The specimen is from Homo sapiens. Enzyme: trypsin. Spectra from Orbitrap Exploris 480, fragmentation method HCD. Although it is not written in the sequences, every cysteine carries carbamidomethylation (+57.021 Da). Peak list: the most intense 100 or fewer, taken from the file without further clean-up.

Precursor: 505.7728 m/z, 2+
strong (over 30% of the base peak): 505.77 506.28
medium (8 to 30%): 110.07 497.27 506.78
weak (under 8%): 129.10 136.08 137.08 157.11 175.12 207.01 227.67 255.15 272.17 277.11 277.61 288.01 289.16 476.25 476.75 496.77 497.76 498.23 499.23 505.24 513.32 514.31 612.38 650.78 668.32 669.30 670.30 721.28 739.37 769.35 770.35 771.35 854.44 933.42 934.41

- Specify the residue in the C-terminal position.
  Arginine, i.e. R.

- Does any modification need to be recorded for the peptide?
  Modifications to report: none.

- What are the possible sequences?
  RPEDAVAPR [very strong]

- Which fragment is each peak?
  157.11 -> y1-H2O, 175.12 -> y1, 255.15 -> y2-NH3, 272.17 -> y2, 496.77 -> parent-H2O 2+, 497.27 -> parent-NH3 2+, 498.23 -> b4, 499.23 -> b4 isotope, 505.77 -> parent 2+, 506.28 -> parent 2+ isotope, 506.78 -> parent 2+ 2nd isotope, 513.32 -> y5, 739.37 -> b7, 854.44 -> y8

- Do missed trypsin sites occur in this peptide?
  Zero.

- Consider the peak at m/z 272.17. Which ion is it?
  Ion y2 is the peak at m/z 272.17: the last 2 residues (PR), charge 1+.